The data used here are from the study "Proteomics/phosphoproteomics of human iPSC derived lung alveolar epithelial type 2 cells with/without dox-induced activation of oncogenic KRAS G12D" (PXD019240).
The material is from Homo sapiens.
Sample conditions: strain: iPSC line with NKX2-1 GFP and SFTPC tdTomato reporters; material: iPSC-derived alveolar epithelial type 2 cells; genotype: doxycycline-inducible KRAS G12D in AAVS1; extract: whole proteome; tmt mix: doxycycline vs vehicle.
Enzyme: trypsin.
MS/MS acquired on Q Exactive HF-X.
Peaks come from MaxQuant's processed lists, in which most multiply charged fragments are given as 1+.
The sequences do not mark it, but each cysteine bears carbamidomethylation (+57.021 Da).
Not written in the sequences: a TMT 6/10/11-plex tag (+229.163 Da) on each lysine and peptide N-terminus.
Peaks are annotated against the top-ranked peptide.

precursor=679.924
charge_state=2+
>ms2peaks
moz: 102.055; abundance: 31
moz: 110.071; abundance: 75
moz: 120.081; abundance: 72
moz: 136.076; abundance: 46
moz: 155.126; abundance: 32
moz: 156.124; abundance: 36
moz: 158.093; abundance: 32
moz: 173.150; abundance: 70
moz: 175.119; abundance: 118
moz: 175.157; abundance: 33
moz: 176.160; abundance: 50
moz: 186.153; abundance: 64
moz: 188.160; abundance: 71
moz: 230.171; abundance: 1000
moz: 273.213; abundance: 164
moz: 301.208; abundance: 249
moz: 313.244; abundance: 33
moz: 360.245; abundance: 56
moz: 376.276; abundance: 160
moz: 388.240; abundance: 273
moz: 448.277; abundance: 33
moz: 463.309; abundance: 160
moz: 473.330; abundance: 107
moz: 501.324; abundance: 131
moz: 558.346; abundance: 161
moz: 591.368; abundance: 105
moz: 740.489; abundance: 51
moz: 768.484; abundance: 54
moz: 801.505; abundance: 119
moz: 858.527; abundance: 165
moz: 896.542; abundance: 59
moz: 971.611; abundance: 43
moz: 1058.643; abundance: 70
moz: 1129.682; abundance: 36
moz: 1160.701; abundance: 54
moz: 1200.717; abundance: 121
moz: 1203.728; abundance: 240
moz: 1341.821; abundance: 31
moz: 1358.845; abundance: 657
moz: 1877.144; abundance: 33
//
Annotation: 376.276 y1 +K, 463.309 y2 +S, 591.368 y3 +Q, 801.505 y5 +PL, 858.527 y6 +G, 971.611 y7 +L, 1058.643 y8 +S, 301.208 b1 +A, 388.240 b2 +S, 501.324 b3 +L, 558.346 b4 +G, 768.484 b6 +PL, 896.542 b7 +Q, 273.213 a1, 360.245 a2, 473.330 a3, 740.489 a6, 1358.845 precursor, 230.171 tag ion
Possible identities: {"ASLGPLQSK": "99%"}
Mods: only the fixed ones | Chemical formula: C55[13C]8H109N13[15N]2O17 | Bonds covered: 7 of 8 | From protein: Zinc finger protein 280C (ZNF280C, Q8ND82) | Species: Homo sapiens